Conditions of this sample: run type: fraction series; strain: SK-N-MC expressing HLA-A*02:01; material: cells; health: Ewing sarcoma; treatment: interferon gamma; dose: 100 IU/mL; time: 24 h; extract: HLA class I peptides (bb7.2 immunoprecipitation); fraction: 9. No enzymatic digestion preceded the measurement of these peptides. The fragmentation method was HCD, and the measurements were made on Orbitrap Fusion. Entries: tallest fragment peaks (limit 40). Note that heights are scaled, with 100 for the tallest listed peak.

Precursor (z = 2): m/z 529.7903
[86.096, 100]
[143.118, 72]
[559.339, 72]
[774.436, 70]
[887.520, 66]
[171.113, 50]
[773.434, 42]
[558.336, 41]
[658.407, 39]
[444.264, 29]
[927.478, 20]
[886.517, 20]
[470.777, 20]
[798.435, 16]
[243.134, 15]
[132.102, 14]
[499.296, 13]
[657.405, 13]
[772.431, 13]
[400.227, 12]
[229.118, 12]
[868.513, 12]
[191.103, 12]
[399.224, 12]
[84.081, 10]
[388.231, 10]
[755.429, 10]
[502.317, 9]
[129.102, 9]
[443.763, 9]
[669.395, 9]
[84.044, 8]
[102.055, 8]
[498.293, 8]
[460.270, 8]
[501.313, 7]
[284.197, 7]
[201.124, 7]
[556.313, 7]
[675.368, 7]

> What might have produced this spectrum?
{"KIADQLEEL": "near certain"}

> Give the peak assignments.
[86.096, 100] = imm. L/I
[143.118, 72] = ?
[559.339, 72] = ?
[774.436, 70] = ?
[887.520, 66] = ?
[171.113, 50] = ?
[773.434, 42] = ?
[558.336, 41] = ?
[658.407, 39] = ?
[444.264, 29] = ?
[927.478, 20] = b8
[886.517, 20] = ?
[470.777, 20] = ?
[798.435, 16] = b7
[243.134, 15] = y2-18
[132.102, 14] = y1
[499.296, 13] = ?
[657.405, 13] = ?
[772.431, 13] = ?
[400.227, 12] = ?
[229.118, 12] = ?
[868.513, 12] = ?
[191.103, 12] = ?
[399.224, 12] = ?
[84.081, 10] = imm. K-17
[388.231, 10] = ?
[755.429, 10] = ?
[502.317, 9] = ?
[129.102, 9] = ?
[443.763, 9] = ?
[669.395, 9] = b6
[84.044, 8] = imm. E-18
[102.055, 8] = imm. E
[498.293, 8] = ?
[460.270, 8] = ?
[501.313, 7] = ?
[284.197, 7] = ?
[201.124, 7] = ?
[556.313, 7] = b5
[675.368, 7] = ?